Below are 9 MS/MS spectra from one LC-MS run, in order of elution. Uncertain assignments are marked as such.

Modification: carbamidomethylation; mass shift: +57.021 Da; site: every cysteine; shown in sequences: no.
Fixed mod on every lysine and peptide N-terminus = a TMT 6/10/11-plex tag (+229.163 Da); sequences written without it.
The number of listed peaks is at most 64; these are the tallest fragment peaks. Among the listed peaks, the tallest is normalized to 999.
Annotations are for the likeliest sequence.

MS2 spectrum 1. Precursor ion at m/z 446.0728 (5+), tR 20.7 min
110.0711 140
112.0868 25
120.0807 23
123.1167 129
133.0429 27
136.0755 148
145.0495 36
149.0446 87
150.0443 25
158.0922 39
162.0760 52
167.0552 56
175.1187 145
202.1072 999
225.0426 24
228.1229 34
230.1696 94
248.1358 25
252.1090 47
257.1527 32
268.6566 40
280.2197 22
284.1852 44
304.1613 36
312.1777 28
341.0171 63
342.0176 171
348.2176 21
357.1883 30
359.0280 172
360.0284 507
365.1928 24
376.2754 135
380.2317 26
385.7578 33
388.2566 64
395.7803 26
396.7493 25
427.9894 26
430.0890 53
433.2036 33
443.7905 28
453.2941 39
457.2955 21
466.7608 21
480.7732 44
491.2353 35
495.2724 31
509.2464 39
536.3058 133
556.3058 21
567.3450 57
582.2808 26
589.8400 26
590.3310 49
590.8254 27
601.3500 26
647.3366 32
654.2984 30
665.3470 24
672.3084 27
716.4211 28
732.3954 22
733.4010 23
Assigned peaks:
y1	376.2754
y3++	395.7803
y4++	453.2941
y5+++	348.2176
imm. H	110.0711
whole tag	230.1696
First choice: TKPAPGSSHDKGK, 90%
Modified residues: only the fixed ones
Molecular formula: C87[13C]16H172N22[15N]4O27
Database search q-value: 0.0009
Protein's organism: Mus musculus

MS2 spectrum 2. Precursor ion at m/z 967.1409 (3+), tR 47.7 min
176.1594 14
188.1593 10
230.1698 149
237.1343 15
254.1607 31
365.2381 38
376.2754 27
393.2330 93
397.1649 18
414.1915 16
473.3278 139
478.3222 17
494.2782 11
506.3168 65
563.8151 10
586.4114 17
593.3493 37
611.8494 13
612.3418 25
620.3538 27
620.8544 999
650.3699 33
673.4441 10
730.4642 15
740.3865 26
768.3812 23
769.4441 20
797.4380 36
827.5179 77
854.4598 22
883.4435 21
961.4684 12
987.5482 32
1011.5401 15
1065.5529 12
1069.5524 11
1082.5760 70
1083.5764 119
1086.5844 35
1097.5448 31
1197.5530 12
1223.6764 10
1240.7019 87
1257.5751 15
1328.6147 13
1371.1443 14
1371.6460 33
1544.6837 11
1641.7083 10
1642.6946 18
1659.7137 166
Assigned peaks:
y1	376.2754
y2	473.3278
y3	586.4114
y4	673.4441
y5	730.4642
y6	827.5179
y7	987.5482
y7++	494.2782
y9	1240.7019
y9++	620.8544
y20++	1197.5530
b1	393.2330
b2	506.3168
b3	593.3493
b4	650.3699
b5	797.4380
b6	854.4598
b8	1097.5448
b9	1257.5751
b10	1328.6147
b12	1544.6837
b13	1659.7137
y8-NH3++	563.8151
y9-NH3	1223.6764
y9-H2O++	611.8494
y9-NH3++	612.3418
b13-H2O	1641.7083
b13-NH3	1642.6946
a1	365.2381
a2	478.3222
a5	769.4441
a8	1069.5524
precursor-NH3+++	961.4684
PR internal	254.1607
PRC internal	414.1915
whole tag	230.1698
First choice: YISGFGNECASEDPRCPGSLPK, 99%
Modified residues: only the fixed ones
Molecular formula: C119[13C]8H197N31[15N]2O40S2
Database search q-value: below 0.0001
Protein's organism: Mus musculus

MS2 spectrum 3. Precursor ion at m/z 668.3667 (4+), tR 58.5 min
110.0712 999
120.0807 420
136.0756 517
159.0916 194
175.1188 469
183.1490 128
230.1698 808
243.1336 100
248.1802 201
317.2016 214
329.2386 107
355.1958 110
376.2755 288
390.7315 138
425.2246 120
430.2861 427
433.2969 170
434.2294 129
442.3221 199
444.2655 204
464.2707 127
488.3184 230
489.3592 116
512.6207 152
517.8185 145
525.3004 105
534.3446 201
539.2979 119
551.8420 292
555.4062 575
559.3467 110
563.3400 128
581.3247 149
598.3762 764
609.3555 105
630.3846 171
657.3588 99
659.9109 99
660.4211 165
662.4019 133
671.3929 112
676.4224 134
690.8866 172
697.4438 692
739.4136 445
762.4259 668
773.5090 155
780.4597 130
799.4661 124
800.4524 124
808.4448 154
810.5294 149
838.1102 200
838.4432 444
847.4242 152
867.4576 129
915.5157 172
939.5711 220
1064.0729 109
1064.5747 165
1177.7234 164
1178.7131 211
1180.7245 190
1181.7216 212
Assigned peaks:
y1	175.1188
y7++	517.8185
y11+++	512.6207
b13++	847.4242
imm. F	120.0807
whole tag	230.1698
First choice: GITCFLVDRDTEGFQIGKR, 60%
Probably mixed in: SFVLNLGK, 2+, precursor 668.42. Ions: y1 376.2755, y2 433.2969, b2 464.2707, b3 563.3400, y4 660.4211, b4 676.4224, y5 773.5090

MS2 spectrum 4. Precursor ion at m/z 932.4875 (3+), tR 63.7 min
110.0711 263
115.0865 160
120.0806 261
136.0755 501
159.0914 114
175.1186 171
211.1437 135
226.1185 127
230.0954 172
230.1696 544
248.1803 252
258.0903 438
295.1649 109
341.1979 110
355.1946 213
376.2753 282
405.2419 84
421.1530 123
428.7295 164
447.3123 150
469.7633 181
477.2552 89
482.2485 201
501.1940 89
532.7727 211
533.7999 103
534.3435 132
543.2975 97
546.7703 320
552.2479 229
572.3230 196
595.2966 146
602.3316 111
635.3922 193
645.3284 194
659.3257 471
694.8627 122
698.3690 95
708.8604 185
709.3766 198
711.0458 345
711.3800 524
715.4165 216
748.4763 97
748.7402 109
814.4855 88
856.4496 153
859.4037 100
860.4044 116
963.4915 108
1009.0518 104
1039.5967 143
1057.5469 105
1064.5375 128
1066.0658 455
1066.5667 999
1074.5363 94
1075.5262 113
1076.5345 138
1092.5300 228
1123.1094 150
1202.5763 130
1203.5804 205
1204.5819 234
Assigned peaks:
y2	295.1649
y4	552.2479
b6	963.4915
b6++	482.2485
b7	1092.5300
b7++	546.7703
b8++	595.2966
b9++	659.3257
b10++	708.8604
b14++	1066.0658
b14-NH3++	1057.5469
a7	1064.5375
PCY internal	421.1530
EKD internal	602.3316
IEKD internal	715.4165
imm. Y	136.0755
whole tag	230.1696
b14++ 13C	1066.5667
First choice: RYGPMEEPQVIEKDLPCYL, 90%
Modified residues: only the fixed ones
Molecular formula: C120[13C]8H201N27[15N]2O36S2
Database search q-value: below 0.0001
Protein's organism: Mus musculus
Probably mixed in: FASYCLTEPGSGSDAASLLTSAK, 3+, precursor 931.15. Ions: y1 376.2753, y2 447.3123, y3 534.3435, y4 635.3922, b4 698.3690, y5 748.4763

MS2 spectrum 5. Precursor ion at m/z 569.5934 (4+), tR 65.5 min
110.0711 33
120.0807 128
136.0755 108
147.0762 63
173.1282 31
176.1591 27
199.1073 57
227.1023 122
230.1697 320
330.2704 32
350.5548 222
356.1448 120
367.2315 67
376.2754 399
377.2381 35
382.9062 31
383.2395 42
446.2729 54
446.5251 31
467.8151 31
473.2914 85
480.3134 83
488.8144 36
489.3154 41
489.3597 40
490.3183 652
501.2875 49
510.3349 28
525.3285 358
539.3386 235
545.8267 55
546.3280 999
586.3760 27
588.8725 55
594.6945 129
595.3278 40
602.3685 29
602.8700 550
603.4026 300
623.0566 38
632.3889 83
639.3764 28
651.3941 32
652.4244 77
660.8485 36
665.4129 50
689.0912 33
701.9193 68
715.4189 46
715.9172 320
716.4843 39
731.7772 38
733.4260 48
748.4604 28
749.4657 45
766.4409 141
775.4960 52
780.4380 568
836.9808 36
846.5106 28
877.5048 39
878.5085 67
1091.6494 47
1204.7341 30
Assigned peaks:
y1	376.2754
y3	603.4026
y4	716.4843
b1	377.2381
b2	490.3183
b4++	488.8144
b5	1091.6494
b5++	546.3280
b6	1204.7341
b6++	602.8700
b7++	651.3941
b8++	715.9172
b9++	780.4380
b10++	836.9808
y2-NH3	473.2914
y3-NH3	586.3760
PE-CO internal	199.1073
PE internal	227.1023
PEE internal	356.1448
LEKD internal	715.4189
imm. F	120.0807
whole tag	230.1697
b4++ 13C	489.3154
First choice: FLEKDIPEEILNK, 99%
Modified residues: only the fixed ones
Molecular formula: C97[13C]12H178N19[15N]3O29
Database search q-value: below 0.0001
Protein's organism: Mus musculus

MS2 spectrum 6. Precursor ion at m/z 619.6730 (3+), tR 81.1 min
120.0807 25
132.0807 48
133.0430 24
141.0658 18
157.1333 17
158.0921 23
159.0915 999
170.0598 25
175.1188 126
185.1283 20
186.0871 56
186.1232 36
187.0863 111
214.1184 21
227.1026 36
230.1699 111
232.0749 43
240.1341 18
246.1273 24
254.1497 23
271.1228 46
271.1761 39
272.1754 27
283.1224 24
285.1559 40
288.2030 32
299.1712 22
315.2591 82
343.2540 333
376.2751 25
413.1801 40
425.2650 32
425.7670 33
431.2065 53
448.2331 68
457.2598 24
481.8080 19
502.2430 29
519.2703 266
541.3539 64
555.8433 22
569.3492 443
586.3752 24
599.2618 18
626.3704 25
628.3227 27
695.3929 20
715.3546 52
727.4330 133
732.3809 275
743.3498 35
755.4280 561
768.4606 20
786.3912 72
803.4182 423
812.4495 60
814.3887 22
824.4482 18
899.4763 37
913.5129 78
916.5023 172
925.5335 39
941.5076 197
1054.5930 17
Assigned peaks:
y1	175.1188
y2	288.2030
y3	448.2331
y4	519.2703
y6	732.3809
y7	803.4182
y8	916.5023
b1	343.2540
b3	569.3492
b4	755.4280
b5	941.5076
b6	1054.5930
y1-NH3	158.0921
y2-NH3	271.1761
y3-NH3	431.2065
y4-NH3	502.2430
y6-NH3	715.3546
y7-NH3	786.3912
y8-NH3	899.4763
a1	315.2591
a3	541.3539
a4	727.4330
a5	913.5129
LA-CO internal	157.1333
LA internal	185.1283
AN internal	186.0871
NV-CO internal	186.1232
NV internal	214.1184
PE internal	227.1026
AC internal	232.0749
ANV internal	285.1559
LAN internal	299.1712
PEW internal	413.1801
PEWW internal	599.2618
imm. C(cam)	133.0430
imm. W	159.0915
whole tag	230.1699
First choice: IPEWWLANVACLR, 99%
Modified residues: only the fixed ones
Molecular formula: C84[13C]4H134N21[15N]O20S
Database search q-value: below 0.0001
Protein's organism: Mus musculus

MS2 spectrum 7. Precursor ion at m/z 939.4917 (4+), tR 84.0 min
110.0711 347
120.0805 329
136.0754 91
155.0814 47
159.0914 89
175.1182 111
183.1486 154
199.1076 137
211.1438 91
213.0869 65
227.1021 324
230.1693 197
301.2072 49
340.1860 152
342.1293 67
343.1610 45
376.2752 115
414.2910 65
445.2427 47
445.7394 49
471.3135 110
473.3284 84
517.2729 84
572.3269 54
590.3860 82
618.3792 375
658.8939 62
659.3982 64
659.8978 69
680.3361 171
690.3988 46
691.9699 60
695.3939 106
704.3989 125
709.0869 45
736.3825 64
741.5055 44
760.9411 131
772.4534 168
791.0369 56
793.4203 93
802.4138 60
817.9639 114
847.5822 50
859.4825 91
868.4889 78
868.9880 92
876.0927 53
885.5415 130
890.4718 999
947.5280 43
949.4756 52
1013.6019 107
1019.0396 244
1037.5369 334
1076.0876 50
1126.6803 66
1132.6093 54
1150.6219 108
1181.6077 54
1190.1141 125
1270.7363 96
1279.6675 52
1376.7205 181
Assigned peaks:
y1	175.1182
y5	517.2729
y6	680.3361
y7	793.4203
y8	890.4718
y8++	445.7394
y9	1037.5369
y10	1150.6219
y11	1279.6675
y12	1376.7205
b1	301.2072
b2	414.2910
b3	471.3135
b4	618.3792
b6	772.4534
b7	885.5415
b8	1013.6019
b9	1126.6803
b11	1270.7363
b12++	704.3989
b13++	760.9411
b14++	817.9639
b15++	868.4889
b17++	1019.0396
b19++	1132.6093
b20++	1190.1141
b12-H2O++	695.3939
b15-H2O++	859.4825
b20-NH3++	1181.6077
a4	590.3860
PG internal	155.0814
PI-CO internal	183.1486
PE-CO internal	199.1076
PI internal	211.1438
DP internal	213.0869
PE internal	227.1021
PEL internal	340.1860
DPE internal	342.1293
DLN internal	343.1610
PIYA internal	445.2427
imm. H	110.0711
imm. F	120.0805
imm. Y	136.0754
imm. W	159.0914
whole tag	230.1693
b15++ 13C	868.9880
First choice: ALGFPGIQIGSHINTWDLNDPELFPIYAAAER, 99%
Modified residues: only the fixed ones
Molecular formula: C171[13C]4H261N42[15N]O49
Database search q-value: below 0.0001
Protein's organism: Mus musculus

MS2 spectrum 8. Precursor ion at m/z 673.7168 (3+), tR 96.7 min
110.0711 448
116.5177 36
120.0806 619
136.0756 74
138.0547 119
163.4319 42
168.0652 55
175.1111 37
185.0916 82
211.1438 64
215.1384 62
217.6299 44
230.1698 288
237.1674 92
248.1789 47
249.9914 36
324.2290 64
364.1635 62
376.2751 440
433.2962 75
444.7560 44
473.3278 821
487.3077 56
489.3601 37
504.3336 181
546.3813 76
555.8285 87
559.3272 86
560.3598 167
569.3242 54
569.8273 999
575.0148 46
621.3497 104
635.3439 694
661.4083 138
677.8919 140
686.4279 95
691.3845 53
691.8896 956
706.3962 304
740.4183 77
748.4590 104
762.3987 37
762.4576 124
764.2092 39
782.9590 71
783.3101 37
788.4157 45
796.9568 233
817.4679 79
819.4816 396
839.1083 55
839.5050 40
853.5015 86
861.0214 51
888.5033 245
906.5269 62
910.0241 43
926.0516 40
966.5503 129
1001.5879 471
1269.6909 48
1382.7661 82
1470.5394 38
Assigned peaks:
y1	376.2751
y2	504.3336
y4	748.4590
y6	906.5269
b3	559.3272
b4	706.3962
b5	819.4816
b6	966.5503
y2-NH3	487.3077
imm. F	120.0806
whole tag	230.1698
First choice: SELFIFFSALMQK, 95%
Modified residues: only the fixed ones
Molecular formula: C91[13C]8H153N17[15N]2O23S
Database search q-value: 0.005
Protein's organism: Mus musculus
Probably mixed in: ELTLMALHMIPLILLTTSPK, 4+, precursor 674.16. Ions: y2 473.3278, y3 560.3598, y4 661.4083, b4 686.4279, y5 762.4576, b5 817.4679, b6 888.5033, b7 1001.5879, b9 1269.6909, b10 1382.7661

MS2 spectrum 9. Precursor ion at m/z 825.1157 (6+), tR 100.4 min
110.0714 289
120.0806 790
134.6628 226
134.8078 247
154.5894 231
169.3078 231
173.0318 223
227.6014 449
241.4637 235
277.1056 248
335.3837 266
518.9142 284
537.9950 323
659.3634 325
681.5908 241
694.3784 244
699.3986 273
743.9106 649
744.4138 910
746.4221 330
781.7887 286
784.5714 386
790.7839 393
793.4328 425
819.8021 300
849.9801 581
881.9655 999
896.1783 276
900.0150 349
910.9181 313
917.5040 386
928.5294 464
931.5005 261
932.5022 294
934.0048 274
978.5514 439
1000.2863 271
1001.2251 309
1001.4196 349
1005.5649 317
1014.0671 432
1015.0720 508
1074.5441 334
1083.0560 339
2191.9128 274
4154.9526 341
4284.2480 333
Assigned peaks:
y9++	699.3986
y11++	793.4328
y12++	849.9801
y15++	978.5514
y16++	1014.0671
b8++	694.3784
b9++	743.9106
b11++	881.9655
b12++	931.5005
b15++	1083.0560
b15-NH3++	1074.5441
imm. H	110.0714
imm. F	120.0806
b9++ 13C	744.4138
First choice: DLQEDKEAVFEVSDTMIAVLQVATGVISTLQIHRENMK, 90%
Modified residues: only the fixed ones
Molecular formula: C208[13C]12H365N52[15N]3O68S2
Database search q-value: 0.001
Protein's organism: Mus musculus

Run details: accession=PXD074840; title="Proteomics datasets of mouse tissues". The material is from Mus musculus. Recorded for this sample: strain: C57BL/6N; sex: male and female mixed in TMT set. Proteolysis: trypsin. The instrument in this experiment was Orbitrap Exploris 240; ions were fragmented by HCD.